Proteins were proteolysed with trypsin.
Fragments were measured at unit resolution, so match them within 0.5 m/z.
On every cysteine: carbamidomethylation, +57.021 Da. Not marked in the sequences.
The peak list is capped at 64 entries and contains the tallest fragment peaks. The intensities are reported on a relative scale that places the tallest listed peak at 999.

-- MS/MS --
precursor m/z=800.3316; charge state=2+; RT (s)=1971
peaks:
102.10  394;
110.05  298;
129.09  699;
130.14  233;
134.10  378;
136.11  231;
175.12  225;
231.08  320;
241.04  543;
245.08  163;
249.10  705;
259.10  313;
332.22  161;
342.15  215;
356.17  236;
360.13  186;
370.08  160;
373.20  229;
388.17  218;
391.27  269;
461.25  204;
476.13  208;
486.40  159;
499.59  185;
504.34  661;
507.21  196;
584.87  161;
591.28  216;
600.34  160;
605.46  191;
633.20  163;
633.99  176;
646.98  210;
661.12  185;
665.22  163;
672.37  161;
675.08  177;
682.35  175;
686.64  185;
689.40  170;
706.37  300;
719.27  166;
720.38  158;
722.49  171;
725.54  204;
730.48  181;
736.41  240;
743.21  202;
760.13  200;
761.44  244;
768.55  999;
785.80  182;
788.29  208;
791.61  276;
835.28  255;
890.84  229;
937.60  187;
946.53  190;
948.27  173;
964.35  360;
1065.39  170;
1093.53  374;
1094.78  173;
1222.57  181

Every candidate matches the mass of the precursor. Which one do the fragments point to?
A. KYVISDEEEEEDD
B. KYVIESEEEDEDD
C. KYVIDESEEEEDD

KYVISDEEEEEDD (A). Matching b and y ions: 11 for A, 7 for B and 9 for C.

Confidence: almost certain, 99%
Identified fragments:
- y2, 249.10
- b4, 504.34
- y1, 134.10
- b9, 1093.53
- b8, 964.35
- y2-H2O, 231.08
- b6, 706.37
- precursor-H2O++, 791.61
- b3, 391.27
- Y immonium, 136.11
- b3-H2O, 373.20
- b5, 591.28
- y4, 507.21
- b8-H2O, 946.53
- y3-H2O, 360.13
- b10, 1222.57
- b6-NH3, 689.40
- b4-H2O, 486.40